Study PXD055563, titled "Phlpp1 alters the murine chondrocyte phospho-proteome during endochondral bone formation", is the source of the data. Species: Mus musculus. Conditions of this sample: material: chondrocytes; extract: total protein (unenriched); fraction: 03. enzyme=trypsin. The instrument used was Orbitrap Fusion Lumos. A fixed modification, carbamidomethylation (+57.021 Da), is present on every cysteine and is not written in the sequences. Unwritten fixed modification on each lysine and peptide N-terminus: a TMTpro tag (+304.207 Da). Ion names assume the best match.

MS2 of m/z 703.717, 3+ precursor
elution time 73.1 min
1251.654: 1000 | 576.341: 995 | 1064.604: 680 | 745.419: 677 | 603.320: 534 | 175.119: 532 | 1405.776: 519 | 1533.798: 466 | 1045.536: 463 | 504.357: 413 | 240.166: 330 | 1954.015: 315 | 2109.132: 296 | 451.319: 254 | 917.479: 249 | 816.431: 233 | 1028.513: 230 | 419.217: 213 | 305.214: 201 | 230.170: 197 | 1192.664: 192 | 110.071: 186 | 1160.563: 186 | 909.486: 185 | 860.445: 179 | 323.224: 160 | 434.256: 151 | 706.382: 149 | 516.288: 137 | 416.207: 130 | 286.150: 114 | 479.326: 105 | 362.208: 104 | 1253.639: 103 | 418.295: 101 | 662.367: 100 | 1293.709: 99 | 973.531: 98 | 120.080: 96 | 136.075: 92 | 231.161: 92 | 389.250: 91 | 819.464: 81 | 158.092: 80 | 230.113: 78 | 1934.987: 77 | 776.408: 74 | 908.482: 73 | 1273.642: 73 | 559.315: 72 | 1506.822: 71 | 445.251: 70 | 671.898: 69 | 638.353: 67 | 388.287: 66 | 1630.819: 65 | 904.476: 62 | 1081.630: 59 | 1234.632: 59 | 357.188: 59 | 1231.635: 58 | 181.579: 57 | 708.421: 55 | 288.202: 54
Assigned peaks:
y1 +R 175.12
y4 +AAQ 445.25
y5 +A 516.29
y6 +S 603.32
y8 +NV 816.43
y9 +T 917.48
y10 +Q 1045.54
y11 +D 1160.56
y12 +L 1273.64
y14 +FI 1533.80
b1++ +R 231.16
b2 +N[+0.9840] 576.34
b3++ +F 362.21
b6 +ILD 1064.60
b7 +Q 1192.66
b8 +T 1293.71
b10 +NV 1506.82
y1-NH3 158.09
y2-NH3 286.15
y3-NH3 357.19
y10-NH3 1028.51
y15-H2O 1630.82
b2-NH3 559.32
b3-NH3 706.38
b4-NH3 819.46
b8-H2O++ 638.35
parent 2109.13
internal-QT 230.11
F immonium 120.08
cleaved tag 305.21
Assignment: RN[+0.9840]FILDQTNVSAAAQR
Match probability: 99%
Alternatives: -
Modified residues: deamidation on N2
Chemical formula: C84[13C]7H150N26[15N]2O29
Share of listed intensity explained: 52%
Taxon: Mus musculus
Neutral mass: 2108.129 Da